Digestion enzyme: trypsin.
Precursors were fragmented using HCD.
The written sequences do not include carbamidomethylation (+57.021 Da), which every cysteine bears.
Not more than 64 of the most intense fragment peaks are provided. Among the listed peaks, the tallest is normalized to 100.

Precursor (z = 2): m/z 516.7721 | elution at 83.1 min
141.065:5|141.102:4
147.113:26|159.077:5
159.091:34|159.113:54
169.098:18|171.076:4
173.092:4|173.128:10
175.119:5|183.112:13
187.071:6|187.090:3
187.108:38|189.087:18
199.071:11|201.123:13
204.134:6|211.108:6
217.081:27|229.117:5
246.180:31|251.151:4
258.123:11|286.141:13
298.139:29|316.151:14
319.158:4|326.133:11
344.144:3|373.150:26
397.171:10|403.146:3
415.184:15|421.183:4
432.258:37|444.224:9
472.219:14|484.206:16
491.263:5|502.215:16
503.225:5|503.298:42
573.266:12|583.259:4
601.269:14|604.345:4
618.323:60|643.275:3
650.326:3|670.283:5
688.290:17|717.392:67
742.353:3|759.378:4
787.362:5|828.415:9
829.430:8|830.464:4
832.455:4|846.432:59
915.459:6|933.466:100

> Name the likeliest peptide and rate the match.
VSEVDEAKR [0.99]

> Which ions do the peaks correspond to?
mz,ion
159.113,a2
169.098,b2-H2O
175.119,y1
187.108,b2
189.087,int SE-CO
199.071,int SE-H2O
201.123,int EV-CO
211.108,int EV-H2O
217.081,int SE
229.117,int EV
298.139,b3-H2O
316.151,b3
326.133,int EVD-H2O
344.144,int EVD
415.184,int VDEA
503.298,y4
618.323,y5
717.392,y6
828.415,y7-H2O
846.432,y7
915.459,y8-H2O
933.466,y8

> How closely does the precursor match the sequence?
The calculated value is m/z 516.7696, and the resulting error is +4.7 ppm.

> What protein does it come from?
Uncharacterized protein YdhW (ydhW, P77564, Escherichia coli), residues 15 to 23.

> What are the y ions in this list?
y1, y4, y5, y6, y7 and y8.

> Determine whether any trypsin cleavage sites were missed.
The enzyme failed to cut after K8, giving a count of 1.